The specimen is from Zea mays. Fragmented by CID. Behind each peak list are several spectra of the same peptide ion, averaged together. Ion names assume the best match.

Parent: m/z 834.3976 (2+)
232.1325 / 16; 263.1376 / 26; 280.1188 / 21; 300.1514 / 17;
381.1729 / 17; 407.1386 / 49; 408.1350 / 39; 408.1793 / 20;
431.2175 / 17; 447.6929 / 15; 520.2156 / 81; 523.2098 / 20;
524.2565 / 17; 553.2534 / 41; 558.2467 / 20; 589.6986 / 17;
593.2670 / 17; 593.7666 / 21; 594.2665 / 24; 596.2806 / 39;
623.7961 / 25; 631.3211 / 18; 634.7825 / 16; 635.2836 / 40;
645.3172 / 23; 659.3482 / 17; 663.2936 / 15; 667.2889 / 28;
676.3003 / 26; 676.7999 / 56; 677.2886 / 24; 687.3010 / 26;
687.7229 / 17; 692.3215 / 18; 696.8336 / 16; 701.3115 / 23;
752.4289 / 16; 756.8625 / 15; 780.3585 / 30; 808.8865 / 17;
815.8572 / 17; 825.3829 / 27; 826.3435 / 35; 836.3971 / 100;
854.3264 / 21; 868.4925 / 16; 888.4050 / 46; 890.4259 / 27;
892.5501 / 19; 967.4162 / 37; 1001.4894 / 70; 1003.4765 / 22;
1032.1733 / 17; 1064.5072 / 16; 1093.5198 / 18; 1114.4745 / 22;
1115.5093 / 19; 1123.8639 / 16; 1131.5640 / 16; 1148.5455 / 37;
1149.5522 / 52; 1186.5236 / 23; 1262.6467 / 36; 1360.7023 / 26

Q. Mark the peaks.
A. 232.13 is y2, 431.22 is y5, 659.35 is y7, 888.41 is y9, 1001.49 is y10, 1148.55 is y11, 631.32 is y12 2+, 1360.70 is y13, 407.14 is b3, 520.22 is b4, 667.29 is b5, 780.36 is b6, 1131.56 is y11-NH3, 825.38 is prec-H2O 2+, 300.15 is internal-LDA, 1149.55 is y11 13C

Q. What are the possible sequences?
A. M(ox)C(cam)VLFINDLDAGAGR
Reliability: 99%

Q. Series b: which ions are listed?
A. b3, b4, b5 and b6.

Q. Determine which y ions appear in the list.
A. y2, y5, y7, y9, y10, y11, y12 and y13.

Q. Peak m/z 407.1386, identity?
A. m/z 407.1386 is labelled b3, which refers to the first 3 residues (MCV), charge 1+.